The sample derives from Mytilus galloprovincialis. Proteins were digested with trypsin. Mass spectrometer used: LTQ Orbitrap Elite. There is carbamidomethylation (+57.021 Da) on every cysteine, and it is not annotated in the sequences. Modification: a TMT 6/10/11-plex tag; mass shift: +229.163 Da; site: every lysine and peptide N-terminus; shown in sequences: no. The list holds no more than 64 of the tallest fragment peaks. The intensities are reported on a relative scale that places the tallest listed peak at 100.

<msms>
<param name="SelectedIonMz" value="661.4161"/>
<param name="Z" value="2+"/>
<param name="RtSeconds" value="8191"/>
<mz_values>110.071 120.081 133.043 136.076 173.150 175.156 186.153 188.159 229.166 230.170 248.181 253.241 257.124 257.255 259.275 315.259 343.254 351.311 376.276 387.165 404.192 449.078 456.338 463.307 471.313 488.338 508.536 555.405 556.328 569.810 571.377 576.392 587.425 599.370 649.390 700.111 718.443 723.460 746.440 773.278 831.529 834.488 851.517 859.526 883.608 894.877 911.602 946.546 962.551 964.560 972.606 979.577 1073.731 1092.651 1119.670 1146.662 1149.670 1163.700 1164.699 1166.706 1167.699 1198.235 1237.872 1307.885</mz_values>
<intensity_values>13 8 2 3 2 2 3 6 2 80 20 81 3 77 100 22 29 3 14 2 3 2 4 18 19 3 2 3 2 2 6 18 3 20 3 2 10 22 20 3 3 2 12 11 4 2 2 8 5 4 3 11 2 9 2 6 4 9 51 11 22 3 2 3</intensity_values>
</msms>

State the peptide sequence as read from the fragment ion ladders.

The uncharged mass of the precursor at m/z 661.4161 (2+) is 1320.818 Da.

y series, C-terminal residue first, counted from water plus a proton (19.018):
y1 376.276: +357.258 = K(+229.16)
y2 463.307: +87.031 = S
y3 576.392: +113.085 = L/I
y4 723.460: +147.068 = F
y5 851.517: +128.057 = Q
y6 979.577: +128.060 = Q
Taking the last y ion from MH+ leaves 342.25 = L/I with the terminal +229.16

Beginning at a proton (1.007), read the b ions from the N-terminus:
b1 343.254: +342.247 = L/I with the terminal +229.16
b2 471.313: +128.059 = Q
b3 599.370: +128.057 = Q
b4 746.440: +147.070 = F
b5 859.526: +113.086 = L/I
b6 946.546: +87.020 = S
MH+ less water exceeds the last b ion by 357.27, corresponding to K(+229.16)

Peptide: IQQFLSK | calculated mass: 1320.817 Da. These steps cannot tell L from I.

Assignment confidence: 98%
Labelled peaks: 120.081 -> F immonium | 230.170 -> whole tag | 315.259 -> a1 | 343.254 -> b1 | 376.276 -> y1 | 404.192 -> internal QQF | 463.307 -> y2 | 471.313 -> b2 | 571.377 -> a3 | 576.392 -> y3 | 599.370 -> b3 | 718.443 -> a4 | 723.460 -> y4 | 746.440 -> b4 | 831.529 -> a5 | 834.488 -> y5-NH3 | 851.517 -> y5 | 859.526 -> b5 | 946.546 -> b6 | 962.551 -> y6-NH3 | 979.577 -> y6